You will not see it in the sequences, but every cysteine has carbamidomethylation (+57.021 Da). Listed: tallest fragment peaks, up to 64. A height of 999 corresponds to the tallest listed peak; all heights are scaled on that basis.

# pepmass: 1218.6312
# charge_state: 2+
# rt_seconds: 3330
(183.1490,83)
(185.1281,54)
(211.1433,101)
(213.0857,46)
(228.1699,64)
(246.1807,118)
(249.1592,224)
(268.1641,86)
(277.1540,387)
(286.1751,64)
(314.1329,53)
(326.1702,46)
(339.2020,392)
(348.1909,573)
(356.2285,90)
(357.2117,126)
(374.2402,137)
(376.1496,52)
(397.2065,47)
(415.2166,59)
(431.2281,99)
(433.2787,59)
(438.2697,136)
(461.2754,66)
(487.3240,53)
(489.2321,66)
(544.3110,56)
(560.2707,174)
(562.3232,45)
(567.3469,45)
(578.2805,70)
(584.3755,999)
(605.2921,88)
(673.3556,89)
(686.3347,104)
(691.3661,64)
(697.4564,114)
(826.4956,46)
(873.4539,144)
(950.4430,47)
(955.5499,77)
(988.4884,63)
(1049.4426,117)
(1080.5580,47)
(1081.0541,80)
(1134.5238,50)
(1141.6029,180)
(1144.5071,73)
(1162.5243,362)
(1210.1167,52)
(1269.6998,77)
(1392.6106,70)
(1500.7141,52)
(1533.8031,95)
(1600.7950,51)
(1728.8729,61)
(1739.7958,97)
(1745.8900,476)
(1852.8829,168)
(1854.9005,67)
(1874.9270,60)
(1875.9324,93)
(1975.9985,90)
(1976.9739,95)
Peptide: YLALTEPDTYKGEEEIPLQVK (prob. 99%)
Modifications: none; Formula: C111H174N24O37; Calculated monoisotopic mass: 2435.2472 Da; Error: +0.3 ppm; Explained intensity: 79%; Bond coverage: 15 of 20; Taxon: Phaeodactylum tricornutum; Order not fixed by the main ion series: Y1-L2, P7-D8, T9-Y10, G12-E13, V20-K21
Fragment annotation: int(IP-CO) = 183.1490, int(LA) = 185.1281, int(IP) = 211.1433, int(PD) = 213.0857, y2-H2O = 228.1699, y2 = 246.1807, a2 = 249.1592, int(ALT-H2O) = 268.1641, b2 = 277.1540, int(ALT) = 286.1751, int(PDT) = 314.1329, int(PLQ) = 339.2020, b3 = 348.1909, y3-H2O = 356.2285, y3-NH3 = 357.2117, y3 = 374.2402, int(ALTE) = 415.2166, a4 = 433.2787, int(PLQV) = 438.2697, b4 = 461.2754, y4 = 487.3240, b5-H2O = 544.3110, b5 = 562.3232, y5-NH3 = 567.3469, y5 = 584.3755, int(PDTYK) = 605.2921, b6-H2O = 673.3556, b6 = 691.3661, y6 = 697.4564, y7 = 826.4956, y15++ = 873.4539, y8 = 955.5499, y17++ = 988.4884, y19++ = 1080.5580, y19++ iso1 = 1081.0541, y10 = 1141.6029, p-NH3++ = 1210.1167, y11 = 1269.6998, y13 = 1533.8031, y15-NH3 = 1728.8729, b15 = 1739.7958, y15 = 1745.8900, b16 = 1852.8829, y16 = 1874.9270, y16 iso1 = 1875.9324, y17 = 1975.9985

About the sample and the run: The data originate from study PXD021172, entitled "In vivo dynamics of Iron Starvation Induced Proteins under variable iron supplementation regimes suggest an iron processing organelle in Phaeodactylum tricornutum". This sample is of Phaeodactylum tricornutum origin. Conditions of this sample: material: cells. The proteins underwent trypsin digestion. Instrument of acquisition: Q Exactive Plus.